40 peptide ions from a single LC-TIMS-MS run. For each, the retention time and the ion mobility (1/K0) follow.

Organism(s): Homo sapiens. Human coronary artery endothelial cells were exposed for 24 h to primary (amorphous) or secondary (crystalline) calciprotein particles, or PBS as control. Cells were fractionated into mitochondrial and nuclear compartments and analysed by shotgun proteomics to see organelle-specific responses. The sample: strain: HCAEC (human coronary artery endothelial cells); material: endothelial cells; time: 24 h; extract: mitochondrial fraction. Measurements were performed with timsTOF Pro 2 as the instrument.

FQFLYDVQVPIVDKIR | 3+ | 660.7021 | 48.1 min | 0.848
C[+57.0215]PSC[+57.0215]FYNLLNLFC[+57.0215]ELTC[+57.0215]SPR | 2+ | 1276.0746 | 54.3 min | 1.285
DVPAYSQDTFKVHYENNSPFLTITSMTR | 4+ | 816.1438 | 43.2 min | 1.059
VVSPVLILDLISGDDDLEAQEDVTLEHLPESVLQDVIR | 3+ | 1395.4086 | 54.5 min | 1.330
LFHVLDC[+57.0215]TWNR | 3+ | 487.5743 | 31.0 min | 0.761
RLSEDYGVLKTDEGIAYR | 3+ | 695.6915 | 24.7 min | 0.925
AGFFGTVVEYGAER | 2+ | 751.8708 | 37.3 min | 1.011
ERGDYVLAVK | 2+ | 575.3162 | 15.0 min | 0.892
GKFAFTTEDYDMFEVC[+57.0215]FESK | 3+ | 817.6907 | 44.8 min | 0.970
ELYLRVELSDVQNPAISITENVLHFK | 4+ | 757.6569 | 51.3 min | 0.975
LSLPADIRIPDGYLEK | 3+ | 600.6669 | 42.8 min | 0.799
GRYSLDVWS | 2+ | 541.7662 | 29.6 min | 0.843
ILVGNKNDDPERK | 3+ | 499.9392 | 8.1 min | 0.774
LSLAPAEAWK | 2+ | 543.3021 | 30.2 min | 0.837
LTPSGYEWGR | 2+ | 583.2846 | 20.4 min | 0.866
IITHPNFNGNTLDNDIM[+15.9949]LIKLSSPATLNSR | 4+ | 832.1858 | 47.3 min | 0.988
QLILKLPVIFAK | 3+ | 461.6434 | 45.9 min | 0.823
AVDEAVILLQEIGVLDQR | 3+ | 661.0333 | 52.6 min | 0.909
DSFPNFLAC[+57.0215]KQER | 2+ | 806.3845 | 28.6 min | 1.028
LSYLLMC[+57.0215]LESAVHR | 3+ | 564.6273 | 44.3 min | 0.834
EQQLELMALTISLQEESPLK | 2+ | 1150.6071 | 51.8 min | 1.384
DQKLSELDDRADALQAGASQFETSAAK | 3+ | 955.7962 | 32.1 min | 1.052
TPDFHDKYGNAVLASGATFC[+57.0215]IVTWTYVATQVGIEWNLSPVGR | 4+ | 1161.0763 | 53.9 min | 1.051
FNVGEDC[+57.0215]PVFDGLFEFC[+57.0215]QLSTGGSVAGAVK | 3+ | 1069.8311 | 52.4 min | 1.206
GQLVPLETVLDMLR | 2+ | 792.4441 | 53.4 min | 1.035
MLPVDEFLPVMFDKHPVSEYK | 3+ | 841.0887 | 47.5 min | 0.963
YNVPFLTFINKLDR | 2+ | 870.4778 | 49.0 min | 1.113
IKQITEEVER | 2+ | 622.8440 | 11.3 min | 0.916
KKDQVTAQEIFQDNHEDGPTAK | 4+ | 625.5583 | 15.5 min | 0.867
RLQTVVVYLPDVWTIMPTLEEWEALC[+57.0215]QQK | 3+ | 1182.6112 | 53.9 min | 1.138
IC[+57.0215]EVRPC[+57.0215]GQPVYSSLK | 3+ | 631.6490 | 19.8 min | 0.830
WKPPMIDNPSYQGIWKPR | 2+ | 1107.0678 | 35.1 min | 1.208
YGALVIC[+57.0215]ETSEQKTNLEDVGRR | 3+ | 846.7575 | 25.3 min | 1.041
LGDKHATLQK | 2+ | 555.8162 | 7.0 min | 0.860
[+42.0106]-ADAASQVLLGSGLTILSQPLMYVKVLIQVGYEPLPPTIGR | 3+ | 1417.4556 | 54.7 min | 1.311
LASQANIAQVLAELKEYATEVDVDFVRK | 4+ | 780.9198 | 52.6 min | 0.990
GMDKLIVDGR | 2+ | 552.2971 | 16.8 min | 0.875
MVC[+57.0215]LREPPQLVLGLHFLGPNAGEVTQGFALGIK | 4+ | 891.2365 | 51.0 min | 1.102
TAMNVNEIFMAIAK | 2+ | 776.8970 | 48.4 min | 1.019
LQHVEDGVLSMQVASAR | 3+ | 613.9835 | 26.1 min | 0.822